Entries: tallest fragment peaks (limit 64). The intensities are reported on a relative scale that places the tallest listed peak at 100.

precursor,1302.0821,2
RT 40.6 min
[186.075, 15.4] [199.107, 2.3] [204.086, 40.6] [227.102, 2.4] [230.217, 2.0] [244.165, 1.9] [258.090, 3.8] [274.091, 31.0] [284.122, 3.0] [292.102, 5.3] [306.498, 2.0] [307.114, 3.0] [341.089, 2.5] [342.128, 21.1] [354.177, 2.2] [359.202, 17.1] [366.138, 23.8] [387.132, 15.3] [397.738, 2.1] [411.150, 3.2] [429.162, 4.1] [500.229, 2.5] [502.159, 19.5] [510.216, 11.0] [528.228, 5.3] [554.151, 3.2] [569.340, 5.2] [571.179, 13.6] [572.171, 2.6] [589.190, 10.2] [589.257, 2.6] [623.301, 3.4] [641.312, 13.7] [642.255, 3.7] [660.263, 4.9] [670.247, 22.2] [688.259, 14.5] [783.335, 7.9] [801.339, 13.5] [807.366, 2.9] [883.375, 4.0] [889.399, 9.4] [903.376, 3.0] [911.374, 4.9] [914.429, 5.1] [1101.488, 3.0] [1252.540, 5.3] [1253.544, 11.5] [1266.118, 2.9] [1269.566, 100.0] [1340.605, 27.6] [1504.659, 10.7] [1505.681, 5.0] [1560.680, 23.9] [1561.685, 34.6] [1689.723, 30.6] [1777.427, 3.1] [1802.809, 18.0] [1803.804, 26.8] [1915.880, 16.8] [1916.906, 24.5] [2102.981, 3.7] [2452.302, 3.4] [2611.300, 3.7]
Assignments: 359.202 is y3 +PSR; 569.340 is y5 +PL; 889.399 is y7 +C[Carbamidomethyl]C[Carbamidomethyl]; 1269.566 is y11; 1340.605 is y12 +A; 1560.680 is y14 +GY; 1689.723 is y15 +E; 1802.809 is y16 +I; 1915.880 is y17 +L; 258.090 is b2 +C[Carbamidomethyl]P; 387.132 is b3 +E; 502.159 is b4 +D; 589.190 is b5 +S; 688.259 is b6 +V; 801.339 is b7 +L; 914.429 is b8 +I; 1252.540 is y11-NH3; 571.179 is b5-H2O; 670.247 is b6-H2O; 783.335 is b7-H2O; 660.263 is a6; 199.107 is int PE-CO; 227.102 is int PE; 284.122 is int PGE; 342.128 is int PED; 429.162 is int PEDS; 528.228 is int PEDSV; 641.312 is int PEDSVL; 1561.685 is y14 isotope; 1803.804 is y16 isotope
Best hit: C[Carbamidomethyl]PEDSVLIEGYAPPGEC[Carbamidomethyl]C[Carbamidomethyl]PLPSR (high)
Elemental formula: C110H171N29O38S3 | Calculated mass: 2602.1502 Da | Precursor mass error: -0.2 ppm | Intensity explained: 67% | Measured neutral mass: 2602.150 Da | Order taken from the database: C1-P2, G10-Y11, P13-E16, P19-L20, P21-R23

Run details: Derived from Homo sapiens. Sample conditions: strain: MDA-MB-231; material: conditioned medium (secretome); method: SILAC, Q Exactive. The peptides result from digestion with trypsin. The technique used to fragment the peptides was HCD.